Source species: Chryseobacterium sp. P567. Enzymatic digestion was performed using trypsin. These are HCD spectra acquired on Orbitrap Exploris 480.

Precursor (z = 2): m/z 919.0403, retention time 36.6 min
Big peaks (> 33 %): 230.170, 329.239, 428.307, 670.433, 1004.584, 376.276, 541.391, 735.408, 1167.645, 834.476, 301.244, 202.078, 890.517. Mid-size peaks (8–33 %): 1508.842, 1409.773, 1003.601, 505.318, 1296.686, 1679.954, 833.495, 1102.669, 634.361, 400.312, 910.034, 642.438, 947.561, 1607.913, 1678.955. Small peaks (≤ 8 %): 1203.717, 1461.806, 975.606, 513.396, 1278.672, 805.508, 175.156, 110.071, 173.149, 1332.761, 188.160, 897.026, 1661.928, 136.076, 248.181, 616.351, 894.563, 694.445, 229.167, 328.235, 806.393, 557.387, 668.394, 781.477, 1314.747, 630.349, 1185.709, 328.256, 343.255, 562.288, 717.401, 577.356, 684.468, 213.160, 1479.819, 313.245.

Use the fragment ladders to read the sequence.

The neutral mass calculated from the precursor m/z 919.0403 and charge 2+ is 1836.066 Da.

y ladder (C-terminus first), start = water + proton (19.018):
y1 376.276: +357.258 = K(+229.16)
y2 505.318: +129.042 = E
y3 634.361: +129.043 = E
y4 735.408: +101.047 = T
y5 834.476: +99.068 = V
y6 947.561: +113.085 = L/I
y7 1004.584: +57.023 = G
y8 1167.645: +163.061 = Y
y9 1296.686: +129.041 = E
y10 1409.773: +113.087 = L/I
y11 1508.842: +99.069 = V
How far from the last y ion to MH+? 328.23 = V with the terminal +229.16

The b series is read from the N-terminus and starts from a proton (1.007):
b1 329.239: +328.232 = V with the terminal +229.16
b2 428.307: +99.068 = V
b3 541.391: +113.084 = L/I
b4 670.433: +129.042 = E
b5 833.495: +163.062 = Y
b6 890.517: +57.022 = G
b7 1003.601: +113.084 = L/I
b8 1102.669: +99.068 = V
b9 1203.717: +101.048 = T
b10 1332.761: +129.044 = E
b11 1461.806: +129.045 = E
Subtracting water and the last b ion from MH+: 357.26 = K(+229.16)

With a calculated mass of 1836.065 Da, [TMT6plex]-VVIEYGIVTEEK[TMT6plex] is the matched peptide. The ladders do not distinguish L from I.

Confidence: 99%
Annotated peaks:
136.08: Imm-Y
213.16: int(VI)
230.17: tag ion
301.24: a1
329.24: b1
376.28: y1
400.31: a2
428.31: b2
505.32: y2
513.40: a3
541.39: b3
616.35: y3-H2O
634.36: y3
642.44: a4
670.43: b4
717.40: y4-H2O
735.41: y4
833.50: b5
834.48: y5
890.52: b6
910.03: parent-H2O^2
947.56: y6
975.61: a7
1003.60: b7
1004.58: y7
1102.67: b8
1167.65: y8
1185.71: b9-H2O
1203.72: b9
1278.67: y9-H2O
1296.69: y9
1314.75: b10-H2O
1332.76: b10
1409.77: y10
1461.81: b11
1508.84: y11